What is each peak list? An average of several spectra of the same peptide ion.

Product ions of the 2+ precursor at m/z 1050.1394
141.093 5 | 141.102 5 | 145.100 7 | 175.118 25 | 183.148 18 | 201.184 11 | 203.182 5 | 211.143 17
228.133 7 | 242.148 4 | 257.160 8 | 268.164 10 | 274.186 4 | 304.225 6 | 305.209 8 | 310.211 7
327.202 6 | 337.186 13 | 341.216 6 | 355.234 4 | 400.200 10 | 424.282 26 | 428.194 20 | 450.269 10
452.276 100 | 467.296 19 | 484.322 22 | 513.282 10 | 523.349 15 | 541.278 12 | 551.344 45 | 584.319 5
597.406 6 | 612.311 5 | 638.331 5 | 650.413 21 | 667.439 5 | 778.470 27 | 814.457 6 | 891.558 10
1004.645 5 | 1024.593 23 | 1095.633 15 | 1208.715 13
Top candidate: [iTRAQ8plex]-FVVQLLAPLGC[Carbamidomethyl]LPIVR
Est. probability: 99%
Close rivals: -
Mods: an iTRAQ 8-plex tag on the N-terminus and carbamidomethylation on C11 | Calculated mass: 2098.2643 Da | Intensity explained: 84% | Backbone bonds with an ion: 12 of 15 | Source protein: GDSL esterase/lipase ESM1 (ESM1, Q9LJG3) | Residues: 205-220 | Order not shown by the fragments: P8-L9, G10-C11, P13-I14
Ion assignments: [(175.118, "y1+"), (274.186, "y2+"), (484.322, "y4+"), (597.406, "y5+"), (814.457, "y7+"), (1024.593, "y9+"), (1095.633, "y10+"), (1208.715, "y11+"), (452.276, "b1+"), (551.344, "b2+"), (650.413, "b3+"), (778.470, "b4+"), (891.558, "b5+"), (1004.645, "b6+"), (257.160, "y2-NH3+"), (467.296, "y4-NH3+"), (424.282, "a1+"), (523.349, "a2+"), (183.148, "internal PL-CO"), (211.143, "internal PL"), (228.133, "internal VQ"), (242.148, "internal QL"), (268.164, "internal PLG"), (310.211, "internal PIV"), (327.202, "internal VVQ"), (341.216, "internal VQL"), (355.234, "internal QLL"), (428.194, "internal PLGC[Carbamidomethyl]"), (541.278, "internal PLGC[Carbamidomethyl]L"), (638.331, "internal PLGC[Carbamidomethyl]LP"), (305.209, "whole tag")]

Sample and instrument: This sample is of Arabidopsis thaliana origin. The fragments were produced by HCD.